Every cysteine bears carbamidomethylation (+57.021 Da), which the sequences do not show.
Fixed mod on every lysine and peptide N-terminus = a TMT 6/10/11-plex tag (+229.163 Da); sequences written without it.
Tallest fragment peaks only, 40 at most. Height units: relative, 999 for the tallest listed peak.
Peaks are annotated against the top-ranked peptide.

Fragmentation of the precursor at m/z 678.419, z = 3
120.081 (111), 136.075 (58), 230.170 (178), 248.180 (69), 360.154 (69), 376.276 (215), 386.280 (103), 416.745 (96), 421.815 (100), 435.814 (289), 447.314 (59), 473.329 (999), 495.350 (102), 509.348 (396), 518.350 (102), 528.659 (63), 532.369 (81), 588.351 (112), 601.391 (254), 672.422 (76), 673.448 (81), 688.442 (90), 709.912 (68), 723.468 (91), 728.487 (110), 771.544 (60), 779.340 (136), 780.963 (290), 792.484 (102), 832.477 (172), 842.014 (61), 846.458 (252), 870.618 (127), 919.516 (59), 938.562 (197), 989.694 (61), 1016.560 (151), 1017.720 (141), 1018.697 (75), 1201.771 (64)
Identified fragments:
mz,ion
376.28,y1
473.33,y2
588.35,y3
832.48,y5
416.75,y5++
919.52,y6
1016.56,y7
771.54,b3
386.28,b3++
870.62,b4
435.81,b4++
509.35,b5++
1201.77,b7
601.39,b7++
780.96,b10++
672.42,parent-H2O+++
360.15,PFD internal
120.08,imm F
230.17,cleaved tag
Best match: LKAVFPSPFDPK (99%)
PTMs: only the fixed ones
Formula: C90[13C]12H160N17[15N]3O22
Calculated mass: 2032.2330 Da
Share of listed intensity explained: 65%
Observed mass: 2032.235 Da
Stretches of unproven order: L1-A3, P8-F9

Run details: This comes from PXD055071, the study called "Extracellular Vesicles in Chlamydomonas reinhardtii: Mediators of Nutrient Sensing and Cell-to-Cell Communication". The sample is from Chlamydomonas reinhardtii. Experimental condition: material: extracellular vesicles from culture medium. enzyme=trypsin. Instrument and fragmentation method: Orbitrap Fusion, HCD.